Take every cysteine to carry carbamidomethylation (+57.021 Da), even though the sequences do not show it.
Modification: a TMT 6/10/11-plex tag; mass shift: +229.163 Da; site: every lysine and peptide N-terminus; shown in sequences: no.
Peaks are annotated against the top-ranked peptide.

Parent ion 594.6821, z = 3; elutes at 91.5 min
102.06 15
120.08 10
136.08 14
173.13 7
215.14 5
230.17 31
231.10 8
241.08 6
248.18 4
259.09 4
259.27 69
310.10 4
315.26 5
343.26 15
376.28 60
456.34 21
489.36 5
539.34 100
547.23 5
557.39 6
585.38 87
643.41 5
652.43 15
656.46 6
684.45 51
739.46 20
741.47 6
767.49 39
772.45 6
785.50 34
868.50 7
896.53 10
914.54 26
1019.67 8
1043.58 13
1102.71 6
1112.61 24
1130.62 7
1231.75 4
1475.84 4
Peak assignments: [(539.34, "y2"), (585.38, "b3"), (376.28, "y1"), (684.45, "b4"), (767.49, "b5-H2O"), (785.50, "b5"), (230.17, "cleaved tag"), (914.54, "b6"), (1112.61, "b8-H2O"), (456.34, "b2"), (739.46, "y4"), (343.26, "b1"), (652.43, "y3"), (102.06, "imm(E)"), (136.08, "imm(Y)"), (1043.58, "b7"), (896.53, "b6-H2O"), (231.10, "int TE"), (868.50, "y5"), (1130.62, "b8"), (241.08, "int EE-H2O"), (656.46, "a4"), (557.39, "a3"), (315.26, "a1"), (259.09, "int EE")]
Ranked matches:
1. LLEVTEESLYK	0.99
Elemental formula: C76[13C]8H138N14[15N]2O25
Calculated monoisotopic mass: 1781.0228 Da
Matched intensity: 81%
Cleavages seen: 10 of 10
Source protein: Methionine aminopeptidase 1 (map, P19994)
Observed mass: 1781.024 Da

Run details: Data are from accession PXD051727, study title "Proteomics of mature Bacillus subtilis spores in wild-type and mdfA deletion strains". Species of origin: Bacillus subtilis PY79. Recorded for this sample: strain: PY79; material: mature spores; extract: high pH reversed-phase peptide fraction; fraction: 3. Proteins were subjected to digestion with trypsin. Acquisition was done on Orbitrap Fusion.